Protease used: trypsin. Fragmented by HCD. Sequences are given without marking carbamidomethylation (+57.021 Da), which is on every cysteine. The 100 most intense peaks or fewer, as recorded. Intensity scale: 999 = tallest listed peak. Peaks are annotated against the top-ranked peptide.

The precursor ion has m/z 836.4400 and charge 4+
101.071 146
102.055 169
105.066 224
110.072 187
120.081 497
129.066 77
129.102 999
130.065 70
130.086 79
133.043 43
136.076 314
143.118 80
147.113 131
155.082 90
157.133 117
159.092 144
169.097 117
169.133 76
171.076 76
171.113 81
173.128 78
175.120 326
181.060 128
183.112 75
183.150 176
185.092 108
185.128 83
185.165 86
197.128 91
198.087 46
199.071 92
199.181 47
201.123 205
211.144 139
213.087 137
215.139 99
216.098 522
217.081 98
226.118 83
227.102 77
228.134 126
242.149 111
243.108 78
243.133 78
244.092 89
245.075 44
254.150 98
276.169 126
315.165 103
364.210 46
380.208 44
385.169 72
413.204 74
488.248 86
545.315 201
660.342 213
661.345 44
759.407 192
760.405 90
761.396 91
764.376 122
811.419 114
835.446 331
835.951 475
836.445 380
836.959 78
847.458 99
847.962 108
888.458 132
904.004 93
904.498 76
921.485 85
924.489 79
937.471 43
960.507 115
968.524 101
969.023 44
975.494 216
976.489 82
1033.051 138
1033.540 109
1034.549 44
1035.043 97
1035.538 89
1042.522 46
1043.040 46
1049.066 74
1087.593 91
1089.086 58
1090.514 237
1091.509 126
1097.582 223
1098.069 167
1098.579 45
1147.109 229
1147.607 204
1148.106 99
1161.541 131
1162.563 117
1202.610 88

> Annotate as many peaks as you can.
m/z 175.12: y1
m/z 545.32: y4
m/z 660.34: y5
m/z 759.41: y6
m/z 380.21: y6++
m/z 888.46: y7
m/z 975.49: y8
m/z 488.25: y8++
m/z 1090.51: y9
m/z 1161.54: y10
m/z 937.47: y16++
m/z 1042.52: y18++
m/z 276.17: b2
m/z 960.51: b8
m/z 921.49: b16++
m/z 1035.04: b18++
m/z 1033.54: y18-H2O++
m/z 364.21: b6-NH3++
m/z 101.07: imm Q
m/z 102.06: imm E
m/z 120.08: imm F
m/z 661.35: y5 13C
m/z 760.41: y6 13C
m/z 976.49: y8 13C
m/z 1035.54: b18++ 13C
m/z 1091.51: y9 13C

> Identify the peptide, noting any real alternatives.
FKINQLSELADPLKDELNLADSEVDNQKR
Assignment confidence: highly likely, 90%

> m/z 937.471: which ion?
What appears at m/z 937.471 is y16++, namely the last 16 residues (KDELNLADSEVDNQKR), charge 2+.